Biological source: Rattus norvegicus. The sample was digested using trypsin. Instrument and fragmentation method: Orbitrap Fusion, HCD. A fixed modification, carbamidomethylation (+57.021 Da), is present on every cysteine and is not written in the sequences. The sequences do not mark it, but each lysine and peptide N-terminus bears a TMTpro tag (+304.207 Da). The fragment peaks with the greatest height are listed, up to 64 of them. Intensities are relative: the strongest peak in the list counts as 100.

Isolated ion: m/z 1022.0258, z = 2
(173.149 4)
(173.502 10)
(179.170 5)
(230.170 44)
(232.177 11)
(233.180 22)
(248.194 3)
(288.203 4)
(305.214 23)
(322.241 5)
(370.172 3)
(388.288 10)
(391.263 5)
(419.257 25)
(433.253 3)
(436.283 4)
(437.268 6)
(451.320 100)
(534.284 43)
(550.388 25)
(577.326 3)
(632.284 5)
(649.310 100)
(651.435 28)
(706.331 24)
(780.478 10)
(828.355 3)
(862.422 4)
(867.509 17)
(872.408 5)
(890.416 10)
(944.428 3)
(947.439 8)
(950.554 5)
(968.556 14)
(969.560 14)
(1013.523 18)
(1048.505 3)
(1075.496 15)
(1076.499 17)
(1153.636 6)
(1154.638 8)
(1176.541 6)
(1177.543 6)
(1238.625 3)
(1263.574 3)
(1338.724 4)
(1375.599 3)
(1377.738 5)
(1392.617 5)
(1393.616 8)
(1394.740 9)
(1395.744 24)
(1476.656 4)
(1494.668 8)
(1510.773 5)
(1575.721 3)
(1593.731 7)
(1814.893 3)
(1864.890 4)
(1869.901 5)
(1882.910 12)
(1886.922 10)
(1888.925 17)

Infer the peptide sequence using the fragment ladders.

Precursor m/z 1022.0258, charge 2+, neutral mass 2042.037 Da.

We read the y series from the C-terminus, starting from water plus a proton (19.018):
y1 451.320: +432.302 = K(+304.21)
y2 550.388: +99.068 = V
y3 651.435: +101.047 = T
y4 780.478: +129.043 = E
y5 867.509: +87.031 = S
y6 968.556: +101.047 = T
y8 1153.636: +185.080 = a gap that fits A + N, or G + Q (order open)
y(n) 1394.740: +241.104 = an unresolved gap
Difference between MH+ and the last y ion: 648.30 = an unresolved gap

b ions: N-terminus first, starting mass one proton (1.007):
b1 419.257: +418.250 = N with the terminal +304.21
b2 534.284: +115.027 = D
b3 649.310: +115.026 = D
b4 706.331: +57.021 = G
b6 890.416: +184.085 = a gap that fits P + S (order open)
b7 947.439: +57.023 = G
b8 1075.496: +128.057 = Q
b9 1176.541: +101.045 = T
b10 1263.574: +87.033 = S
b11 1392.617: +129.043 = E
Beyond the last b ion, up to the whole peptide (MH+, less water): 632.42 = an unresolved gap

Sequence with mass gaps: NDDG[184.085]GQTSETVK.

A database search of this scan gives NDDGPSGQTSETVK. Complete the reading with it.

- PS: calculated 184.085, observed 184.085
The peptide's calculated mass is 2042.041 Da.

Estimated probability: 99%
Fragment annotation:
  305.21 whole tag
  370.17 internal PSGQ
  391.26 a(1)
  419.26 b(1)
  451.32 y(1)
  534.28 b(2)
  550.39 y(2)
  577.33 y(8)²⁺
  632.28 b(3)-NH3
  649.31 b(3)
  651.44 y(3)
  706.33 b(4)
  780.48 y(4)
  862.42 a(6)
  867.51 y(5)
  872.41 b(6)-H2O
  890.42 b(6)
  947.44 b(7)
  950.55 y(6)-H2O
  968.56 y(6)
  969.56 y(6) iso1
  1075.50 b(8)
  1076.50 b(8) iso1
  1153.64 y(8)
  1154.64 y(8) iso1
  1176.54 b(9)
  1177.54 b(9) iso1
  1263.57 b(10)
  1375.60 b(11)-NH3
  1392.62 b(11)
  1394.74 y(11)
  1575.72 b(13)-NH3